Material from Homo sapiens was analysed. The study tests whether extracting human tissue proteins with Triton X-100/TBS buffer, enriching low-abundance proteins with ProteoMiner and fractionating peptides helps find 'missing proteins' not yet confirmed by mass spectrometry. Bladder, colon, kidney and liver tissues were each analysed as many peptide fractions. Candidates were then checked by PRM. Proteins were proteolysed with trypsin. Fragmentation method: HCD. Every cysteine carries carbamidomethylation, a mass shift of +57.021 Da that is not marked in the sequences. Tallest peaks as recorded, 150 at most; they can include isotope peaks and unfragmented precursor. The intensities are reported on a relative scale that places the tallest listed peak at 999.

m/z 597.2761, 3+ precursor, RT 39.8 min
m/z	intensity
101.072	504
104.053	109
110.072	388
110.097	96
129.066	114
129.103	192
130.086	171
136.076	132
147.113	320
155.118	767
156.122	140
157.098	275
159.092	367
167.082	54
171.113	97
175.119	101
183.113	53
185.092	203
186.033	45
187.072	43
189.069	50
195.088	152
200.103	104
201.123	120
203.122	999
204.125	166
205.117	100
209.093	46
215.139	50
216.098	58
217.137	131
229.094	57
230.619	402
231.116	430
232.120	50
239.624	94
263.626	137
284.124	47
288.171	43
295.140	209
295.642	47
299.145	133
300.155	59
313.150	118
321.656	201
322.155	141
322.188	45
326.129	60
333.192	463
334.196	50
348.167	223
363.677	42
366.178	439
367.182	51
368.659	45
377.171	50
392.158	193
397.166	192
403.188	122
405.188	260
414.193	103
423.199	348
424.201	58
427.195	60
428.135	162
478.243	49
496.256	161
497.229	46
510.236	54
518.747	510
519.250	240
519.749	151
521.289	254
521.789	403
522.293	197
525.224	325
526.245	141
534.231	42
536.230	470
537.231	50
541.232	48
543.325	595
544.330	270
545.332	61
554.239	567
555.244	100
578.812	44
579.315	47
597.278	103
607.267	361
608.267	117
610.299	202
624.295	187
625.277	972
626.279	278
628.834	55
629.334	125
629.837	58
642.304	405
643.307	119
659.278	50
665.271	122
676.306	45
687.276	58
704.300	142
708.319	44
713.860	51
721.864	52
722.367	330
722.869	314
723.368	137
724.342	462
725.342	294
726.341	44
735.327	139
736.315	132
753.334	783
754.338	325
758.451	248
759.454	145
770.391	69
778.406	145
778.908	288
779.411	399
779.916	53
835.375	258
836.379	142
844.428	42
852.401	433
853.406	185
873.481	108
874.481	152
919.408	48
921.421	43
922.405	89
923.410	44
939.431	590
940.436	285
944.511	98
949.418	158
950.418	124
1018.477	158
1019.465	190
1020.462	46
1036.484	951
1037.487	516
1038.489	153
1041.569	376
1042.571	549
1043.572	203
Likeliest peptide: EVHGMAQPSQNNYWK picked at isotope +1
Posterior probability: 90%
Modified residues: none
Monoisotopic mass: 1787.8050 Da
Matched intensity: 57%
Organism: Homo sapiens
Peaks accounted for: imm. Q 101.072 | imm. M 104.053 | imm. H 110.072 | y1-H2O+ 129.103 | y1-NH3+ 130.086 | imm. Y 136.076 | y1+ 147.113 | int(PS-CO) 157.098 | imm. W 159.092 | int(PS-H2O) 167.082 | int(PS) 185.092 | int(GM) 189.069 | int(HG) 195.088 | int(AQ) 200.103 | a2+ 201.123 | int(SQ) 216.098 | int(NN) 229.094 | int(QPS-H2O) 295.140 | int(QPS) 313.150 | int(HGM) 326.129 | y2+ 333.192 | y2+ isotope 334.196 | b3-H2O+ 348.167 | b3+ 366.178 | b3+ isotope 367.182 | b7-NH3++ 368.659 | b7++ 377.171 | int(NNY) 392.158 | int(HGMA) 397.166 | b4-H2O+ 405.188 | b4+ 423.199 | b4+ isotope 424.201 | int(PSQN) 427.195 | y3-H2O+ 478.243 | y3+ 496.256 | y8-NH3++ 510.236 | y8++ 518.747 | y8++ isotope 519.250 | y8++ 2nd isotope 519.749 | a5+ 526.245 | b5-H2O+ 536.230 | b5-H2O+ isotope 537.231 | b5+ 554.239 | b5+ isotope 555.244 | a6+ 597.278 | b6-H2O+ 607.267 | b6-H2O+ isotope 608.267 | y4+ 610.299 | b6+ 625.277 | b6+ isotope 626.279 | int(PSQNNY) 704.300 | y5+ 724.342 | a7+ 725.342 | a7+ isotope 726.341 | b7-H2O+ 735.327 | b7-NH3+ 736.315 | b7+ 753.334 | b7+ isotope 754.338 | y6-NH3+ 835.375 | y6-NH3+ isotope 836.379 | y6+ 852.401 | y6+ isotope 853.406 | b9-H2O+ 919.408 | y7-H2O+ 921.421 | y7-NH3+ 922.405 | y7-NH3+ isotope 923.410 | y7+ 939.431 | y7+ isotope 940.436 | y8-H2O+ 1018.477 | y8-NH3+ 1019.465 | y8-NH3+ isotope 1020.462 | y8+ 1036.484 | y8+ isotope 1037.487 | y8+ 2nd isotope 1038.489